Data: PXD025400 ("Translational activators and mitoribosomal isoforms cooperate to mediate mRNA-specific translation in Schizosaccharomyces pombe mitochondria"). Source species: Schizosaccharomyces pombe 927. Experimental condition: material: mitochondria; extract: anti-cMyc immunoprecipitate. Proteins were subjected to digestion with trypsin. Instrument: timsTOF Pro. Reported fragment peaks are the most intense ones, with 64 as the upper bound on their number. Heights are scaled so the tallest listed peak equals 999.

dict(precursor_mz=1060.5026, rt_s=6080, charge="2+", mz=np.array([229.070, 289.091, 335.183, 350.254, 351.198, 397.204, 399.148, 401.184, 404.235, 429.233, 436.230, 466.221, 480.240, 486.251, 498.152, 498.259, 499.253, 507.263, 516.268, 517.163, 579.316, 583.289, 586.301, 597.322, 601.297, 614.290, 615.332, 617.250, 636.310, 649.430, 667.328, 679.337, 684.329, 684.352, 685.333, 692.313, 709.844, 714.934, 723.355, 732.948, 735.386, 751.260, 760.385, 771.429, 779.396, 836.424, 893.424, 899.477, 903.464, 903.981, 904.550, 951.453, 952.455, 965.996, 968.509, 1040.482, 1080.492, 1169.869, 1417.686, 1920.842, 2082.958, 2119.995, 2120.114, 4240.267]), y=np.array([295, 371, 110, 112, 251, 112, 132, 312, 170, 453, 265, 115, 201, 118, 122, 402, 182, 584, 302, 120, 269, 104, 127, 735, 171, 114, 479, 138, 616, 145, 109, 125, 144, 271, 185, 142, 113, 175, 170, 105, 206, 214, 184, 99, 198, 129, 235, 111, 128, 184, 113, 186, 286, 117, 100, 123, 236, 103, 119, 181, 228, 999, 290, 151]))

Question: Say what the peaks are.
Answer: [(436.230, "y3"), (507.263, "y4"), (636.310, "y5"), (735.386, "y6"), (836.424, "y7"), (951.453, "y8"), (1080.492, "y9"), (614.290, "y10^2+"), (429.233, "b4"), (516.268, "b5"), (615.332, "b6"), (893.424, "b8"), (1040.482, "b9"), (498.259, "b5-H2O"), (597.322, "b6-H2O"), (760.385, "b7-H2O")]

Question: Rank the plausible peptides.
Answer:
1. TVIDSVYDFEDTVEAFNR (confidence 99%)